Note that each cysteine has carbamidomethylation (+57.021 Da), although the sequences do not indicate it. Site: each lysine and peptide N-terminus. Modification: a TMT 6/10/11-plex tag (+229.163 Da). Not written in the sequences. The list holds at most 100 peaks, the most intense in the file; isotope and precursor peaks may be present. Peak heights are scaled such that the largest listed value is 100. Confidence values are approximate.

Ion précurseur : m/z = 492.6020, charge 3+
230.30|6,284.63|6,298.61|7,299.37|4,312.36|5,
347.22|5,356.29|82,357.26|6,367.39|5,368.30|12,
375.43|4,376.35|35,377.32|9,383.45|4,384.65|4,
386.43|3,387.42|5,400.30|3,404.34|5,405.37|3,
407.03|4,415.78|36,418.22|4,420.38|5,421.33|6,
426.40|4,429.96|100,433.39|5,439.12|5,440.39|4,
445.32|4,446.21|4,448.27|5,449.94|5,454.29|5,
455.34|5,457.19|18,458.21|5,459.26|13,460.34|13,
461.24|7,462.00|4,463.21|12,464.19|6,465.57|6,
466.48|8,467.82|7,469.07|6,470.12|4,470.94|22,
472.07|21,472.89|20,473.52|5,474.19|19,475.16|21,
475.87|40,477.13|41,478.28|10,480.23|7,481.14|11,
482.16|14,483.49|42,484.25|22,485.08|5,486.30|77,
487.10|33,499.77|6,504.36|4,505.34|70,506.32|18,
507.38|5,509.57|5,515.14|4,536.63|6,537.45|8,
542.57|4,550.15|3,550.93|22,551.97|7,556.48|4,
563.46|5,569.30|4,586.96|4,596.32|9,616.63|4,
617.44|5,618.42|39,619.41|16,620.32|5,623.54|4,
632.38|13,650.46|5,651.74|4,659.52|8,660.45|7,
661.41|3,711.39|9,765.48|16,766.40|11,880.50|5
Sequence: NDHDFLEK (99%)
Modifications: only the fixed ones; Elemental formula: C60[13C]8H104N14[15N]2O20; Calculated monoisotopic mass: 1474.7822 Da; Mass error: +1.3 ppm; Backbone bonds with an ion: 6 of 7; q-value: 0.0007; Protein: StAR-related lipid transfer protein 13 (STARD13, Q9Y3M8); Location: 93-100; Species: Homo sapiens; Measured neutral mass: 1474.784 Da; Order not fixed by the main ion series: N1-D2
Peaks accounted for:
376.35,y1
505.34,y2
618.42,y3
765.48,y4
880.50,y5
459.26,b2
596.32,b3
711.39,b4
356.29,b4++
429.96,b5++
486.30,b6++
550.93,b7++
377.32,y1 isotope
506.32,y2 isotope
619.41,y3 isotope

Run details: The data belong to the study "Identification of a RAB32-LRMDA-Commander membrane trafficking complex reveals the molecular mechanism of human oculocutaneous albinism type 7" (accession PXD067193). Sample source (organism): Homo sapiens. Sample details: material: GFP-trap pulldown from cultured cells; treatment: GFP-trap pull-down; method: TMT 10plex, high-pH fractionated, SPS-MS3, Proteome Discoverer result file. The proteins were cleaved with trypsin. MS/MS fragmentation: CID. The fragment scans are low resolution (about ±0.5 m/z).